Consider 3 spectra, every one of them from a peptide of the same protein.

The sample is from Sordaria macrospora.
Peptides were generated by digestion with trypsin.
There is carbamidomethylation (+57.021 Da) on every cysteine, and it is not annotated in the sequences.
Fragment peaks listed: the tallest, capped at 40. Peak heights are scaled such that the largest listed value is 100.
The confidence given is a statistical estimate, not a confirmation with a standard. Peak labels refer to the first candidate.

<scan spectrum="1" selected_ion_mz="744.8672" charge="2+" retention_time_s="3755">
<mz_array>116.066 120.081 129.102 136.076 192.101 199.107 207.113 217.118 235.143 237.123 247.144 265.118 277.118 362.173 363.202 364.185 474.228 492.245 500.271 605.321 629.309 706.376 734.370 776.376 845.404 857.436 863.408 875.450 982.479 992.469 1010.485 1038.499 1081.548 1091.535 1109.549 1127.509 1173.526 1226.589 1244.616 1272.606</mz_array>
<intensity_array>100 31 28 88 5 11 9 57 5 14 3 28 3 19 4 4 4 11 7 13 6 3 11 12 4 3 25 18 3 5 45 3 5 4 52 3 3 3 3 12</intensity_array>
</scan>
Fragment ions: 217.118 y(2) +TP, 363.202 b(3) +AYK, 492.245 b(4) +E, 605.321 b(5) +L, 734.370 b(6) +E, 863.408 b(7) +E, 1010.485 b(8) +F, 1109.549 b(9) +V, 1272.606 b(10) +Y, 199.107 y(2)-18, 362.173 y(3)-18, 474.228 b(4)-18, 845.404 b(7)-18, 992.469 b(8)-18, 1091.535 b(9)-18, 207.113 a(2), 706.376 a(6), 982.479 a(8), 1081.548 a(9), 1244.616 a(10), 237.123 internal YT-28, 247.144 internal FV, 265.118 internal YT, 277.118 internal EF, 364.185 internal VYT, 500.271 internal KELE, 120.081 imm F, 136.076 imm Y
ID: AYKELEEFVYTP
Conf.: very strong
Runners-up: none

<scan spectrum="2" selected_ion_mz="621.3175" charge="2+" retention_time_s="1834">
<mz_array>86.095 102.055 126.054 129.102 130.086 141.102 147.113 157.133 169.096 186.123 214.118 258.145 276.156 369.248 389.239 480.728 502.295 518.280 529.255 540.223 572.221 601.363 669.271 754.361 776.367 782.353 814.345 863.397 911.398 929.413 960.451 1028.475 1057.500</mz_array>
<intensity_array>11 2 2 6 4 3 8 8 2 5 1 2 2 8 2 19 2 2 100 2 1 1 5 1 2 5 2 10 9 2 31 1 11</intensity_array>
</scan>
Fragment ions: 147.113 y(1) +K, 276.156 y(2) +E, 389.239 y(3) +L, 518.280 y(4) +E, 776.367 y(6) +EE, 863.397 y(7) +S, 960.451 y(8) +P, 480.728 y(8)(2+), 1057.500 y(9) +P, 529.255 y(9)(2+), 129.102 y(1)-18, 130.086 y(1)-17, 258.145 y(2)-18, 157.133 a(2), 141.102 internal AP-28, 169.096 internal AP, 572.221 internal PSEEE, 669.271 internal PPSEEE, 86.095 imm L/I, 102.055 imm E
ID: IAPPSEEELEK
Conf.: very strong
Runners-up: none

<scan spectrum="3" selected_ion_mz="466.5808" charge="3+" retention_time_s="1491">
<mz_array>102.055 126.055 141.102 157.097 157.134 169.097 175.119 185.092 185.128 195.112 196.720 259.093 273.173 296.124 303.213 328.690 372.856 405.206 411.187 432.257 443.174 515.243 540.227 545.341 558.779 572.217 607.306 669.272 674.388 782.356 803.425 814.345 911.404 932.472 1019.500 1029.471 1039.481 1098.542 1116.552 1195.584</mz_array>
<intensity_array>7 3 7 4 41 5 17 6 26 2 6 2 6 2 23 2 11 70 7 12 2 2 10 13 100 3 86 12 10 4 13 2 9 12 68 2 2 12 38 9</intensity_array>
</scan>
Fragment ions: 175.119 y(1) +R, 303.213 y(2) +K, 432.257 y(3) +E, 545.341 y(4) +L, 273.173 y(4)(2+), 674.388 y(5) +E, 803.425 y(6) +E, 932.472 y(7) +E, 1019.500 y(8) +S, 1116.552 y(9) +P, 558.779 y(9)(2+), 372.856 y(9)(3+), 607.306 y(10)(2+) +P, 405.206 y(10)(3+), 185.128 b(2) +IA, 328.690 y(5)-18(2+), 1098.542 y(9)-18, 1195.584 y(10)-18, 157.134 a(2), 141.102 internal AP-28, 157.097 internal PS-28, 169.097 internal AP, 185.092 internal PS, 195.112 internal PP, 259.093 internal EE, 411.187 internal PPSE, 443.174 internal PSEE, 540.227 internal PPSEE, 572.217 internal PSEEE, 669.272 internal PPSEEE, 102.055 imm E
ID: IAPPSEEELEKR
Conf.: very strong
Runners-up: none

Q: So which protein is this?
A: guanylate kinase (SMACR_01050, A0A8S8ZW15).

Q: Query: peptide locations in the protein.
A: IAPPSEEELEK (146-156), IAPPSEEELEKR (146-157), AYKELEEFVYTP (200-211).

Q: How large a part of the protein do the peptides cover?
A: Of 213 residues, they cover 24 (11%).